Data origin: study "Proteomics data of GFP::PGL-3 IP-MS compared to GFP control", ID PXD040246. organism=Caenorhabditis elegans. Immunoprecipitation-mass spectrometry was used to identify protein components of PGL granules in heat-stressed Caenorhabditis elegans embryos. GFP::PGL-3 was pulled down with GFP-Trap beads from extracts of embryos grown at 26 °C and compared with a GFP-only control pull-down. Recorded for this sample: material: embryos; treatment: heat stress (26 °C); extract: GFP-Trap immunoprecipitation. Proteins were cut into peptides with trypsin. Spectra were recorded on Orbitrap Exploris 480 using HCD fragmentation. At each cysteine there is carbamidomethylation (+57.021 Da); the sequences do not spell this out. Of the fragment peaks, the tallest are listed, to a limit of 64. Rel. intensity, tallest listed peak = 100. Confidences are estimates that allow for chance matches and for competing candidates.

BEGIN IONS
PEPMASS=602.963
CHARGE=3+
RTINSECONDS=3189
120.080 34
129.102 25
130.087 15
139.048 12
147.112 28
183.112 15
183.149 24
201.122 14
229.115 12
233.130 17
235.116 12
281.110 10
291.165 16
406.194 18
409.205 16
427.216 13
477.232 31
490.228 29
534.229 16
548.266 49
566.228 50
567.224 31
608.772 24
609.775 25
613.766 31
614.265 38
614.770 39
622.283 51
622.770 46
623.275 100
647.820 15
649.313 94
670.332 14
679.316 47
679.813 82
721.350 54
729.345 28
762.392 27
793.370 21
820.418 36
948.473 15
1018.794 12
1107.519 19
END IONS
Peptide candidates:
1. LDFNPLTDELTAADGSK: high
PTMs: none | Formula: C78H123N19O30 | Intensity explained: 32% | Backbone bonds with an ion: 10 of 16 | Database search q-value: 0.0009 | Protein: Probable aconitate hydratase, mitochondrial (aco-2, P34455) | Taxon: Caenorhabditis elegans | Residues whose order the peaks leave open: L1-D2, F3-N4, P5-L6, T7-E9, G15-S16
Fragment ions: 120.080: imm(F), 129.102: y1-H2O, 130.087: y1-NH3, 147.112: y1, 201.122: a2, 229.115: b2, 291.165: y3, 406.194: y4, 427.216: int(PLTD), 477.232: y5, 490.228: b4, 548.266: y6, 649.313: y7, 762.392: y8, 1107.519: y11